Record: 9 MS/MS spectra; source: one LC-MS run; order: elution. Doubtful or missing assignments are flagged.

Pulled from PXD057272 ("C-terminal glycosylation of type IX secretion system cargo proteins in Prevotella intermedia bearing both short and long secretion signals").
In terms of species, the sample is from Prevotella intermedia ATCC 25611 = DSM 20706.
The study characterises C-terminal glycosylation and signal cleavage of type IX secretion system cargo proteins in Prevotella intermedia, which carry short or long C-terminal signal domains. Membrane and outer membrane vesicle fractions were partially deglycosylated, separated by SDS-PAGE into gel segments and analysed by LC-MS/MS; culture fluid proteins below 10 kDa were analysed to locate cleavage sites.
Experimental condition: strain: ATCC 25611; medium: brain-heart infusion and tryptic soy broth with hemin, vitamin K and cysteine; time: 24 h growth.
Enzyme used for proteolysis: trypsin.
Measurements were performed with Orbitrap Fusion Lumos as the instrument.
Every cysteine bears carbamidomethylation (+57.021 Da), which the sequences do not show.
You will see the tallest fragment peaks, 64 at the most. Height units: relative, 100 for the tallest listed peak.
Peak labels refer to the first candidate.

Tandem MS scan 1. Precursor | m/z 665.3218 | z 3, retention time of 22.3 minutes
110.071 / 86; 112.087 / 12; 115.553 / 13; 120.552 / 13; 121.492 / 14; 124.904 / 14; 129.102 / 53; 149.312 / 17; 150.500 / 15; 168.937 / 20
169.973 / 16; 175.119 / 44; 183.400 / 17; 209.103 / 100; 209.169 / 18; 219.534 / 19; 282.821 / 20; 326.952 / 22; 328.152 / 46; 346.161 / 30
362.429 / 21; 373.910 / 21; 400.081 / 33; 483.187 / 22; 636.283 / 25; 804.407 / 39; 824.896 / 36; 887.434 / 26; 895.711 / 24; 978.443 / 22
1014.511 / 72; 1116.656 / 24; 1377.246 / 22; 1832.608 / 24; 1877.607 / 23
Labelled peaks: none made
Match: unidentified

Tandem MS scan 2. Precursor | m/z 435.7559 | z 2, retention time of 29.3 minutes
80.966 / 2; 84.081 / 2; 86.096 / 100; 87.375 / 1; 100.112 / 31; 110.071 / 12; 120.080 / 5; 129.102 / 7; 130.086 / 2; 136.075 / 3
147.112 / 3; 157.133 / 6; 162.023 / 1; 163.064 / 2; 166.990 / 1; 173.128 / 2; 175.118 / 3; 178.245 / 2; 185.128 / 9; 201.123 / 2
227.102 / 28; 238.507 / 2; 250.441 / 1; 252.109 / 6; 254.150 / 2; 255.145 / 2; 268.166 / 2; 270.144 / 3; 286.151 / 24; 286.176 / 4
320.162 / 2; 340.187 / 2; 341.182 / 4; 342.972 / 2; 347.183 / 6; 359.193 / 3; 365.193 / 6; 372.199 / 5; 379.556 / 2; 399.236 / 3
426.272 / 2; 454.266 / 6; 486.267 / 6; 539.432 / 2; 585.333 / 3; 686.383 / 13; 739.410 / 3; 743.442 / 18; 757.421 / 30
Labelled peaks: none made
Match: unidentified

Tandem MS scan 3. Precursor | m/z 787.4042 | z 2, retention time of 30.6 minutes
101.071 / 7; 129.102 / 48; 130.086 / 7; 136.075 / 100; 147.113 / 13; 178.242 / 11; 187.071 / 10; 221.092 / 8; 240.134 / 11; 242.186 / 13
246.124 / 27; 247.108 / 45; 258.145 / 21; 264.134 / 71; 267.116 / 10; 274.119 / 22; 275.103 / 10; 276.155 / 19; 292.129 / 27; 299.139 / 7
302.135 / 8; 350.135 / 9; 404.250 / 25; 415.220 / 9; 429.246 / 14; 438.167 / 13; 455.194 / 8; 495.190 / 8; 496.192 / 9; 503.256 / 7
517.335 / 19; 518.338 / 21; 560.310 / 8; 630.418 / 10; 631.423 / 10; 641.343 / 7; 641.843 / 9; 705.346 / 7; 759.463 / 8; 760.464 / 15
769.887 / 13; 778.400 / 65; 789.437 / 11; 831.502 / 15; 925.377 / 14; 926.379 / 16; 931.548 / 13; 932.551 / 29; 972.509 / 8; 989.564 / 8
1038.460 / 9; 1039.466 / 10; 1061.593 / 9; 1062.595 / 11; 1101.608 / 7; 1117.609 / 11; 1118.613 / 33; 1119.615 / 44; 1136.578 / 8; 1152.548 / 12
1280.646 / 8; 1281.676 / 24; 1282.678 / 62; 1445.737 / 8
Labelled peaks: none made
Match: no confident match
A peptide near this m/z would explain some peaks: QYYGETAEILKEK, charge 2, m/z 786.40; its peaks: 147.113 [y1], 276.155 [y2], 292.129 [b2], 404.250 [y3], 455.194 [b3], 517.335 [y4], 630.418 [y5], 759.463 [y6], 931.548 [y8], 1117.609 [y10]

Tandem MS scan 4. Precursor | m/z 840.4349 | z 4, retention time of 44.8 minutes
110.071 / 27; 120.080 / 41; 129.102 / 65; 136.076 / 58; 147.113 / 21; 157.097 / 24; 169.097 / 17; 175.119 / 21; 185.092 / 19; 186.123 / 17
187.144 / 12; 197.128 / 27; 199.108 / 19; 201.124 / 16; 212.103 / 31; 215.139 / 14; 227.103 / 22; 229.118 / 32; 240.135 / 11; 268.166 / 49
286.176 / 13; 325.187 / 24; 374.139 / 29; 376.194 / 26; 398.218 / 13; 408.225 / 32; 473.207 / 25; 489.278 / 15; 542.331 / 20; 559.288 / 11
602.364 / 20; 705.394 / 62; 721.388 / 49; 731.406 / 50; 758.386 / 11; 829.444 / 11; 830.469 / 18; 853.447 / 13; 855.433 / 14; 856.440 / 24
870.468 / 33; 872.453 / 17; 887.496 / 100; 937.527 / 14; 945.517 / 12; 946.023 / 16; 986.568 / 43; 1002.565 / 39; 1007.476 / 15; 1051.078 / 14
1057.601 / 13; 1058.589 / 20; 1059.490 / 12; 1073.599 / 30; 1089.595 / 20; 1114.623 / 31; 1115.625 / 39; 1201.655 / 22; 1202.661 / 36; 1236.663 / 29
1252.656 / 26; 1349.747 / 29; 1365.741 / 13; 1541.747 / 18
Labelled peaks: none made
Match: no peptide assigned
A peptide near this m/z would explain some peaks: GTLDNQKLPSNFSGGIGVEILSNR, charge 3, m/z 839.44; its peaks: 175.119 [y1], 376.194 [y3], 489.278 [y4], 602.364 [y5], 731.406 [y6], 830.469 [y7], 870.468 [b8], 887.496 [y8], 1057.601 [y10], 1114.623 [y11], 1201.655 [y12]

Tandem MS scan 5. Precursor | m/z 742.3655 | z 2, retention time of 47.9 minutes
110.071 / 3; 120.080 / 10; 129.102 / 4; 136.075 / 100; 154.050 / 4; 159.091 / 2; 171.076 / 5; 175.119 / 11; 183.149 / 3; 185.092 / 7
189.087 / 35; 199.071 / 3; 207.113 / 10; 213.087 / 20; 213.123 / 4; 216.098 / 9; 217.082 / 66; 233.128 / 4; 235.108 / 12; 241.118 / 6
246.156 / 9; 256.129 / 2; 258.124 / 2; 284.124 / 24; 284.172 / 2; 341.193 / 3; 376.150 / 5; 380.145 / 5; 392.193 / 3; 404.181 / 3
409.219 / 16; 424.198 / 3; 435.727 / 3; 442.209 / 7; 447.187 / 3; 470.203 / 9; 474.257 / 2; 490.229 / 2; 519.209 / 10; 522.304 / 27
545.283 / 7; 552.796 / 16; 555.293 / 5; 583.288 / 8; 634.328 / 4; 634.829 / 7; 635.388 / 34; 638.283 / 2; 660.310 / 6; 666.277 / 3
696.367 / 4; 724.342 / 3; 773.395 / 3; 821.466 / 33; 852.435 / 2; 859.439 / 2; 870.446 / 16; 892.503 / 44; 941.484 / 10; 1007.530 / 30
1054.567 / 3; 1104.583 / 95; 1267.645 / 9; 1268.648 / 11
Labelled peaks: none made
Match: no peptide assigned

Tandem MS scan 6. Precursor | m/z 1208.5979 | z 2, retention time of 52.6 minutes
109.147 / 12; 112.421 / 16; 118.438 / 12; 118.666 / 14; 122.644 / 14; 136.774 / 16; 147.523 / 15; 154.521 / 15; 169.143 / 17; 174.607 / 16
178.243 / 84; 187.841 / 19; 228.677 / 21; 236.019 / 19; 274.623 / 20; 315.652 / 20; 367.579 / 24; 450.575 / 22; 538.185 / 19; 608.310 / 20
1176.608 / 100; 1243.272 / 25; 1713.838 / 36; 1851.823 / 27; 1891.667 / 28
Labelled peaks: none made
Match: unidentified

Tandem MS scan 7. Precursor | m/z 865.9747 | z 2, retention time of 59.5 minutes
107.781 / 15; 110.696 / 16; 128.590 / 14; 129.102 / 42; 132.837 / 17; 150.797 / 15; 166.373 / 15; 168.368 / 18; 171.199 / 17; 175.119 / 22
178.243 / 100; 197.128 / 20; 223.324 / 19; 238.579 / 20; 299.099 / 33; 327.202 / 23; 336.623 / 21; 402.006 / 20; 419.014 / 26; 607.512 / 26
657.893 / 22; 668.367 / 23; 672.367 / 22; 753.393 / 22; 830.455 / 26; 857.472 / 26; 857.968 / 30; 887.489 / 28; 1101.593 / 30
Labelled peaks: none made
Match: no confident match

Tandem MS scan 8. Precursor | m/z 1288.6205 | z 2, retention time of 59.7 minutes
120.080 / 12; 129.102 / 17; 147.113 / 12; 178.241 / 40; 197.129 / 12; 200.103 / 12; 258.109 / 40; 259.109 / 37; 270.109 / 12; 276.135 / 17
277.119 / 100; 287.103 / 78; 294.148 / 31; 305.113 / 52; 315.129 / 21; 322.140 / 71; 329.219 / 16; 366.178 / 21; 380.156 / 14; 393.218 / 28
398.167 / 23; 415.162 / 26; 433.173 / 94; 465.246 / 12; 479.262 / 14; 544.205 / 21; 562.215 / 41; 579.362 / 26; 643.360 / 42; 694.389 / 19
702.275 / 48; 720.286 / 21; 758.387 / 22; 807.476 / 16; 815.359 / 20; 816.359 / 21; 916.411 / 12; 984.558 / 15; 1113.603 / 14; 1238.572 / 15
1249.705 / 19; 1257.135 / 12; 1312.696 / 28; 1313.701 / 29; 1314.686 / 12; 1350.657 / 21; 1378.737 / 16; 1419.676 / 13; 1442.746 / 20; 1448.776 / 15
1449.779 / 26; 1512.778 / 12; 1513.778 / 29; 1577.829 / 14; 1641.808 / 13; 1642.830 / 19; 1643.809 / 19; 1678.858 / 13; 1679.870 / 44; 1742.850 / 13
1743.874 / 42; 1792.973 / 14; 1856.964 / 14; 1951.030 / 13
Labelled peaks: none made
Match: unassigned

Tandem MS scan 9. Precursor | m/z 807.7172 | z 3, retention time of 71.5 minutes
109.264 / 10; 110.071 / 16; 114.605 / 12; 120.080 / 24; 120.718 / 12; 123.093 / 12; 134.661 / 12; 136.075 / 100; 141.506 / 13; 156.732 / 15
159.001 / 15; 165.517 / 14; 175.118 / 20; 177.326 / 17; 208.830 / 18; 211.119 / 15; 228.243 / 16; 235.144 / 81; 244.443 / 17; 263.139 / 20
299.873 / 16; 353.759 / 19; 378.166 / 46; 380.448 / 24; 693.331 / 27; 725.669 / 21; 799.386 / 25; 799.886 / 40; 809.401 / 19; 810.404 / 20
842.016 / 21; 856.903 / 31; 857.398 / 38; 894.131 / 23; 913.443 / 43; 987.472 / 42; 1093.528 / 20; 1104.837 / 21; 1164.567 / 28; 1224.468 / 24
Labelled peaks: none made
Match: unknown